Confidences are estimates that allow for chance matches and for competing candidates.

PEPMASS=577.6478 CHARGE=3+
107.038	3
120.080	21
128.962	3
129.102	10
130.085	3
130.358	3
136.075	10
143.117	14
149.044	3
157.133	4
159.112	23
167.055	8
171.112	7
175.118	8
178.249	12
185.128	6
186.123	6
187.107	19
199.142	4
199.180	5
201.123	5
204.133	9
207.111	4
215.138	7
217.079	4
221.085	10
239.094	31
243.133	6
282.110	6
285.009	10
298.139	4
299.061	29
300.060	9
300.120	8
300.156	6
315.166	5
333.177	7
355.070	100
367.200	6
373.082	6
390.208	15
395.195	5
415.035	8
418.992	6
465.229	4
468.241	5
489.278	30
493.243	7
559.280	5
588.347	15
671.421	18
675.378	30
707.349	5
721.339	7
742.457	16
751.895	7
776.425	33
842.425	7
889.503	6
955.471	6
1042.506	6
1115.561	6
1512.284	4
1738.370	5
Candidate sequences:
1. SVLEGIDQLTSVVSQR, probability 99%
PTMs: none; Formula: C73H127N21O27; Monoisotopic mass: 1729.9210 Da; Mass error: +0.3 ppm; Backbone bonds with an ion: 8 of 15; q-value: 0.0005; Order taken from the database: S1-V2, L3-Q8, S14-Q15
Matched peaks: 175.118 [y1], 390.208 [y3], 489.278 [y4], 588.347 [y5], 675.378 [y6], 776.425 [y7], 889.503 [y8], 187.107 [b2], 842.425 [b8], 1115.561 [y10-NH3], 468.241 [b5-H2O], 159.112 [a2], 300.156 [LEG internal], 315.166 [VSQ internal]

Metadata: Peptides were produced with trypsin as the protease. How were the ions fragmented? By HCD.